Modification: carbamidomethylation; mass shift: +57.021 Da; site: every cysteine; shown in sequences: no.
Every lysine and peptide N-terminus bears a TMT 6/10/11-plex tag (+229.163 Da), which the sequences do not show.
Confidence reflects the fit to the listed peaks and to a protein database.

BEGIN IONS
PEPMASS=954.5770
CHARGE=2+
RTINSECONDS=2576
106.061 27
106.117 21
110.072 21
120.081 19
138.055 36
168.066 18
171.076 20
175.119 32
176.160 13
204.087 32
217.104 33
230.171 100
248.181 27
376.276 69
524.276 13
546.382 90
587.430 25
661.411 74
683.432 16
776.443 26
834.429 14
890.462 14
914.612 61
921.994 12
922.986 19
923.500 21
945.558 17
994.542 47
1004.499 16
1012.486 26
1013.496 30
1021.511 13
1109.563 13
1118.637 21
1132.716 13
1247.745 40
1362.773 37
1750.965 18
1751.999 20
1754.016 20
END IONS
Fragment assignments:
| m/z | ion |
|---|---|
| 376.28 | y1+ |
| 546.38 | y3+ |
| 661.41 | y4+ |
| 776.44 | y5+ |
| 923.50 | y6+ |
| 994.54 | y7+ |
| 1109.56 | y8+ |
| 587.43 | b1+ |
| 914.61 | b4+ |
| 1132.72 | b6+ |
| 1247.75 | b7+ |
| 1362.77 | b8+ |
| 120.08 | immonium F |
| 230.17 | whole tag |
Proposed peptides:
- KVIN[Deamidated]AFDDGLK: 0.99
PTMs: deamidation on N4 | Elemental formula: C79[13C]12H149N16[15N]3O24 | Calculated mass: 1907.1336 Da | Precursor mass error: +3.0 ppm | Share of listed intensity explained: 54% | Neutral mass: 1907.139 Da | Order not fixed by the main ion series: V2-I3, G9-L10

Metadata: Taxon: Rattus norvegicus. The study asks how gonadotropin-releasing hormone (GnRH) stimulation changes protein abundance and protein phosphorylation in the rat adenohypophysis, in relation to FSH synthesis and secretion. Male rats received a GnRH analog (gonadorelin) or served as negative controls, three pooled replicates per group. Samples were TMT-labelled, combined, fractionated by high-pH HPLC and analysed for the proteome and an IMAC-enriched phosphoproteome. The sample: material: adenohypophysis; multiplexed conditions: negative control and GnRH (gonadorelin) treated. Digested with trypsin. The peptide ions were fragmented by HCD; the mass spectrometer was Q Exactive HF.